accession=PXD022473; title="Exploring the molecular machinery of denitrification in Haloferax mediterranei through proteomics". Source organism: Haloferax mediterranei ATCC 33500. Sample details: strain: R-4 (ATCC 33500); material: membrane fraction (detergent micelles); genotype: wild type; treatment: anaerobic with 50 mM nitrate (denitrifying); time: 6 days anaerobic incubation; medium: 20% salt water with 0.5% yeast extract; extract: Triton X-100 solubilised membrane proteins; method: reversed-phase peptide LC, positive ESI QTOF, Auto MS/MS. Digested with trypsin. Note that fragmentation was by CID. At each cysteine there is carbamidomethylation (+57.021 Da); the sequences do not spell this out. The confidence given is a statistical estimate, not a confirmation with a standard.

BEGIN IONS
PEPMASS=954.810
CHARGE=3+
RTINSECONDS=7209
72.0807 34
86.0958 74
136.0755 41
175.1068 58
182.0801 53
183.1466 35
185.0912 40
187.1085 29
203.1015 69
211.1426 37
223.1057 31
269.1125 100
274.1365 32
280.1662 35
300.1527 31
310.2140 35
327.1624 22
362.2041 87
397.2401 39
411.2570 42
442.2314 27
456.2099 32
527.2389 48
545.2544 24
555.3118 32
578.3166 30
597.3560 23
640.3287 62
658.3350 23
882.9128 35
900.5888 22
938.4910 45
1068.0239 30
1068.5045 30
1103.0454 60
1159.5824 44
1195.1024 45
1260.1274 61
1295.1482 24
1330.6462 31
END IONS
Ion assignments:
* 362.20 = y3 +SQK
* 938.49 = y8
* 882.91 = y16^2+
* 1103.05 = y20^2+
* 1159.58 = y21^2+ +L
* 1195.10 = y22^2+ +A
* 1295.15 = y24^2+ +AE
* 1330.65 = y25^2+ +A
* 203.10 = b2 +TT
* 274.14 = b3 +A
* 545.25 = b6 +AEA
* 658.34 = b7 +L
* 185.09 = b2-H2O
* 327.16 = b4-H2O
* 456.21 = b5-H2O
* 527.24 = b6-H2O
* 640.33 = b7-H2O
* 175.11 = a2
* 72.08 = imm V
* 86.10 = imm L/I
* 136.08 = imm Y
Candidate peptides:
- TTAAEALAQQLIGAADYDVQTYAISQK, carrying a sodium ion in place of a proton (+21.982 Da) at an undetermined site (confidence 40%)
Measured neutral mass: 2861.408 Da